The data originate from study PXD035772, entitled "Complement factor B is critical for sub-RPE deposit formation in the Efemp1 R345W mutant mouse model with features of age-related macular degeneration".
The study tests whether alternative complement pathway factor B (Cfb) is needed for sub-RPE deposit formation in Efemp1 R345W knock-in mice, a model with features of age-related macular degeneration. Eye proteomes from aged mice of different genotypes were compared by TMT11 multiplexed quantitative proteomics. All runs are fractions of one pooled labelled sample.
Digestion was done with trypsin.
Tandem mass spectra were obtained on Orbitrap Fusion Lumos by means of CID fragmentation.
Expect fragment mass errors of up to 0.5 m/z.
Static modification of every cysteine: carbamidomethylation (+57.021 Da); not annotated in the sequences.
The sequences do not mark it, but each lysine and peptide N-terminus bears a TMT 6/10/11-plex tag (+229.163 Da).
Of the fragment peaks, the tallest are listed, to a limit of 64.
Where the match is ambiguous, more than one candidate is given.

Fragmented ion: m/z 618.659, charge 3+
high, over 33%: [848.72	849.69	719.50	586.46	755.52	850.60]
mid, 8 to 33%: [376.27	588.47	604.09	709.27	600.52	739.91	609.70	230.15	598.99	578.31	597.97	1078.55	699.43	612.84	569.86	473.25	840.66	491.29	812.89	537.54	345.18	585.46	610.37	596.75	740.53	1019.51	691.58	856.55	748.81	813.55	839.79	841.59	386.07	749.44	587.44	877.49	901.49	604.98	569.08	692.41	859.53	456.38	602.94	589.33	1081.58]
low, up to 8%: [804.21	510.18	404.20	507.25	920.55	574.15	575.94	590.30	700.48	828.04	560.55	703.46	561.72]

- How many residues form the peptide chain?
  12 residues in total.

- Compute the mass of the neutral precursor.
  In daltons, 1852.955, from (m/z − 1.00728) × 3.

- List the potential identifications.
  DGALICTSCRDK - 99%

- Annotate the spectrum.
  345.18 [b1] | 376.27 [y1] | 404.20 [y4++] | 473.25 [b3] | 491.29 [y2] | 578.31 [y7++] | 586.46 [b4] | 587.44 [b4 13C] | 612.84 [precursor-H2O+++] | 691.58 [y9++] | 699.43 [b5] | 700.48 [b5 13C] | 739.91 [b11++] | 755.52 [y11++] | 859.53 [b6]